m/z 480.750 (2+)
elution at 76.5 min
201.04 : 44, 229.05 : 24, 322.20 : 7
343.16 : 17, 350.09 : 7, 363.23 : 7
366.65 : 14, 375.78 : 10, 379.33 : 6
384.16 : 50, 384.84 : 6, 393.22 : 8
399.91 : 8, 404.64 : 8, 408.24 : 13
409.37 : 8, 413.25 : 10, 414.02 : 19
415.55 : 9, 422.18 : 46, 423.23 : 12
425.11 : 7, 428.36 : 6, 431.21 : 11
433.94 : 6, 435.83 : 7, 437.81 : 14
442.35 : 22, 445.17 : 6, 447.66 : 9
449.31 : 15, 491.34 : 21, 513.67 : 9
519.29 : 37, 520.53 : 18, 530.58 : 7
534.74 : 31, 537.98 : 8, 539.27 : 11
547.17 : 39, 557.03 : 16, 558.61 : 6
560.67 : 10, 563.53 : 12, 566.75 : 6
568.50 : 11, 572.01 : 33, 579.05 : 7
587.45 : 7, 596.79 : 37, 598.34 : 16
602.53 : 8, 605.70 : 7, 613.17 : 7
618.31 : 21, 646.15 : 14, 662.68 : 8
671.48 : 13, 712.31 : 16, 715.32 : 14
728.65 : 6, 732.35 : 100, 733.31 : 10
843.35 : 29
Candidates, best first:
- DINVRNMV, firm
Calculated monoisotopic mass: 959.4859 Da; Intensity explained: 41%; Bond coverage: 6 of 7; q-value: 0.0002; From protein: Maintenance of telomere capping protein 1 (SPCC1322.09, O94548); Neutral mass: 959.485 Da
Fragment annotation: 201.04 a2, 229.05 b2, 343.16 b3, 363.23 y3, 366.65 y6++, 422.18 b7++, 425.11 b4-NH3, 442.35 b4, 519.29 y4, 598.34 b5, 618.31 y5, 712.31 b6, 715.32 y6-NH3, 732.35 y6, 733.31 y6 isotope, 843.35 b7

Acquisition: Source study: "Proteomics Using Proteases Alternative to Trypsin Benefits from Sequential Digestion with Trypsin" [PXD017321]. The sample was sourced from Schizosaccharomyces pombe OY26. Recorded for this sample: strain: oy26; material: whole cell lysate; extract: in-gel digest with AspN. Digested with Asp-N. MS2 spectra: CID, acquired on LTQ Orbitrap Elite. MS2 resolution: low (0.5 m/z tolerance).